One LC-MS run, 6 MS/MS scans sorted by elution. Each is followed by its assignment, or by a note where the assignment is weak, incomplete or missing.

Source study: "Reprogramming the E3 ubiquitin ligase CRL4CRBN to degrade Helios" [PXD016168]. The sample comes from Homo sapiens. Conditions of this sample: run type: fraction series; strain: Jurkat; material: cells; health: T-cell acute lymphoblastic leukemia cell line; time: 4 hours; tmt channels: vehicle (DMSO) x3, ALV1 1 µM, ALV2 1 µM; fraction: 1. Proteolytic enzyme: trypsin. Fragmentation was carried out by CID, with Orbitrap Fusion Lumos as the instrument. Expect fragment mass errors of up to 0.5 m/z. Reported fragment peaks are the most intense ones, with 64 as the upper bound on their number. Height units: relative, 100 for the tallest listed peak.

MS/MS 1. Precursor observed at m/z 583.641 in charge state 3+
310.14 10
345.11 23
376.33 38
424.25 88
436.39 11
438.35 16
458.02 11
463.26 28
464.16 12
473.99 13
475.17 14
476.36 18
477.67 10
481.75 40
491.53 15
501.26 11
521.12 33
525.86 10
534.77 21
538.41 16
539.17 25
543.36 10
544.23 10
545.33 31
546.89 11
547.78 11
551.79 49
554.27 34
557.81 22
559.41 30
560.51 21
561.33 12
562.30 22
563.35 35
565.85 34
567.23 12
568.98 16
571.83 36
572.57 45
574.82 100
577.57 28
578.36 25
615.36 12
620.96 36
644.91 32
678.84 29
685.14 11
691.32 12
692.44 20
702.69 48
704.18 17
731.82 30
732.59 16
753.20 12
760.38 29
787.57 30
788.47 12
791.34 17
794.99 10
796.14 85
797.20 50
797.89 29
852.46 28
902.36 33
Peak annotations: none made
Candidate: none found

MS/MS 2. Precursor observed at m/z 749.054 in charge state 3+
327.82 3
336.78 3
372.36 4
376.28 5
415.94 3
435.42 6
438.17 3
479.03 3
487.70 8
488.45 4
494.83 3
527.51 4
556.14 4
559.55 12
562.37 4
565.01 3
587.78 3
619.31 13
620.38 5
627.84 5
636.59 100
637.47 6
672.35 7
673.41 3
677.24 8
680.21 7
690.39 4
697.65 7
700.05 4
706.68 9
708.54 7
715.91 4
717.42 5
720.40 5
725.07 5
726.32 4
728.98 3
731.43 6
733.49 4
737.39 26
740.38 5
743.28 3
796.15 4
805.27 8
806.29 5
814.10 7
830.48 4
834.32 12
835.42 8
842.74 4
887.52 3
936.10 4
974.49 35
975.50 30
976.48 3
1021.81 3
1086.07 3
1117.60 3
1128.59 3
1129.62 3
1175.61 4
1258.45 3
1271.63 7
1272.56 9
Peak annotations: none made
Candidate: no reliable match

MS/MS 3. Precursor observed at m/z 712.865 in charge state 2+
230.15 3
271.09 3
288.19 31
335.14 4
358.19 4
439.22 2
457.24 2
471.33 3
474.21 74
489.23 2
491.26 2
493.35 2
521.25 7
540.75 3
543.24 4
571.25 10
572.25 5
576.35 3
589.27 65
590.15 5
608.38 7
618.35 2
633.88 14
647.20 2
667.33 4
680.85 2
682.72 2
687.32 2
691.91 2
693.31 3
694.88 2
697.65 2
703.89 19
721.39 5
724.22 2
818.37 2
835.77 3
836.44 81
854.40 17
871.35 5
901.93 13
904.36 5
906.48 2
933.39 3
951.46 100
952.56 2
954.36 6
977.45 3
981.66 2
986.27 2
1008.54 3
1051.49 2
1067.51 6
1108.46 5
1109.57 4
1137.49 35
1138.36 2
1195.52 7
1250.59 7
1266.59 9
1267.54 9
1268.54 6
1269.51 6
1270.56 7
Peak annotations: none made
Candidate: not identified

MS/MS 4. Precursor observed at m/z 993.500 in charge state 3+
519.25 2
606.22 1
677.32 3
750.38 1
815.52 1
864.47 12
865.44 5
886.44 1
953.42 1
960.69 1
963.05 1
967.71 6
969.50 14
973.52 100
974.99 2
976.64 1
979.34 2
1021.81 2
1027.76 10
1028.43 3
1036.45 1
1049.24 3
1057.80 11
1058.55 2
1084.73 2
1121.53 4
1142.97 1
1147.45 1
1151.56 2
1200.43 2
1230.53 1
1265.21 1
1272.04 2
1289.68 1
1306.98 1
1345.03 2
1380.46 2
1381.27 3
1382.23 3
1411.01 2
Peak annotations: none made
Candidate: no confident match

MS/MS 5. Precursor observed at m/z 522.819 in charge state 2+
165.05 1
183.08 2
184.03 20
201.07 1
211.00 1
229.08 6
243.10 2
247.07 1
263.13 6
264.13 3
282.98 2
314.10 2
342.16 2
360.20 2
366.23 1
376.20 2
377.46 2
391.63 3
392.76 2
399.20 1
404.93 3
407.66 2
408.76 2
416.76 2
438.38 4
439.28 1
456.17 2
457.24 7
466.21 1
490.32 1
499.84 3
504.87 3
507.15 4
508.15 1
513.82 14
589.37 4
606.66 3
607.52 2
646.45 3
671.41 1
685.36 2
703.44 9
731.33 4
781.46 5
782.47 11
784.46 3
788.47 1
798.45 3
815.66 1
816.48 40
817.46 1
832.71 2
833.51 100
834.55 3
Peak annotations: none made
Candidate: no confident match

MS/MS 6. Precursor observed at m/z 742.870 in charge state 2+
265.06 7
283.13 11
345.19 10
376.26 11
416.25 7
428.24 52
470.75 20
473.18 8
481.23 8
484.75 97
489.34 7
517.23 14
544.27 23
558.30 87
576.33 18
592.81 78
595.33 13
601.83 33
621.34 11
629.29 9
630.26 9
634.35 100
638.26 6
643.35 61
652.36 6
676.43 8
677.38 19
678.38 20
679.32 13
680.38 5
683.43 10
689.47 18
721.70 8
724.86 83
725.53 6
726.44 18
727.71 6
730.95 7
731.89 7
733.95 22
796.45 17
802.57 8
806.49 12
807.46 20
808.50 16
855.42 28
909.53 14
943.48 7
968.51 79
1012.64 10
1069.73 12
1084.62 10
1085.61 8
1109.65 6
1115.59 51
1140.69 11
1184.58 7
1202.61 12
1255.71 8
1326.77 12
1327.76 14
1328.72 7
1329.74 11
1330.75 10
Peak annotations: none made
Candidate: no peptide assigned